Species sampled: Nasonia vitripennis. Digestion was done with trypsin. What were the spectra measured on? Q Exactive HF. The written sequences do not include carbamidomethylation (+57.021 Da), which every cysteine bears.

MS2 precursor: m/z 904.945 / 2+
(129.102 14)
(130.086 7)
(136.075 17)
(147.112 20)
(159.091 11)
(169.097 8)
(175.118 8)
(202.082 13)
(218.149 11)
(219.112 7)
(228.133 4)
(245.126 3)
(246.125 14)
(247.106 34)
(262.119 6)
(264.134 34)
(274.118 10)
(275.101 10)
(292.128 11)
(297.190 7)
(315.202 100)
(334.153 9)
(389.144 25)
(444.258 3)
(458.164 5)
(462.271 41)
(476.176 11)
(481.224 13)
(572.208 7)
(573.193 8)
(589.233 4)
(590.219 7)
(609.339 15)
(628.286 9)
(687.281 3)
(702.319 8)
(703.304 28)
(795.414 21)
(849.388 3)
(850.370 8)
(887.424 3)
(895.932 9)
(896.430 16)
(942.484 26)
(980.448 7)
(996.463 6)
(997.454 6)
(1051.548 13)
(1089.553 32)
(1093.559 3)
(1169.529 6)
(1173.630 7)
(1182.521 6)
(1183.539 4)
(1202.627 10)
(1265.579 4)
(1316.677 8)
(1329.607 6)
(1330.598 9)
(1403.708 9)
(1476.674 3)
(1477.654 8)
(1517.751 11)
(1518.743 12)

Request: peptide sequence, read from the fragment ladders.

From precursor m/z 904.945 and charge 2+, the neutral mass comes to 1807.875 Da.

From a start of water plus a proton (19.018), the y ions read from the C-terminal end:
y1 147.112: +128.094 = K
y2 218.149: +71.037 = A
y3 315.202: +97.053 = P
y4 462.271: +147.069 = F
y5 609.339: +147.068 = F
y6 795.414: +186.075 = W
y7 942.484: +147.070 = F
y8 1089.553: +147.069 = F
y9 1202.627: +113.074 = L/I
y10 1316.677: +114.050 = N
y11 1403.708: +87.031 = S
y12 1517.751: +114.043 = N
From the last y ion to the whole peptide (MH+): 291.13 = a gap that may be Q + Y (this step gives no order)

The steps fix (291.13 Da)NSNLFFWFFPAK, where a mass stands for residues that they leave open. Mass does not tell L from I, so L stands for either.

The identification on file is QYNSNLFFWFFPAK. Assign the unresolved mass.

QY accounts for the 291.13 gap (calc. 291.122).
Total: 1807.872 Da calculated, 1807.875 Da from the precursor.

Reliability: 99%
Matched peaks:
129.102: y1-H2O
130.086: y1-NH3
136.075: Imm-Y
147.112: y1
159.091: Imm-W
169.097: internal PA
202.082: internal NS
218.149: y2
228.133: internal NL
245.126: internal FP
264.134: a2
274.118: b2-H2O
275.101: b2-NH3
292.128: b2
297.190: y3-H2O
315.202: y3
334.153: internal FW
389.144: b3-NH3
444.258: y4-H2O
462.271: y4
476.176: b4-NH3
481.224: internal FFW
589.233: b5-H2O
590.219: b5-NH3
609.339: y5
628.286: internal FFWF
702.319: b6-H2O
703.304: b6-NH3
795.414: y6
849.388: b7-H2O
850.370: b7-NH3
895.932: precursor-H2O²⁺
896.430: precursor-NH3²⁺
942.484: y7
996.463: b8-H2O
1089.553: y8
1202.627: y9
1316.677: y10
1329.607: b10-H2O
1403.708: y11
1476.674: b11-H2O
1477.654: b11-NH3
1517.751: y12
1518.743: y12 iso1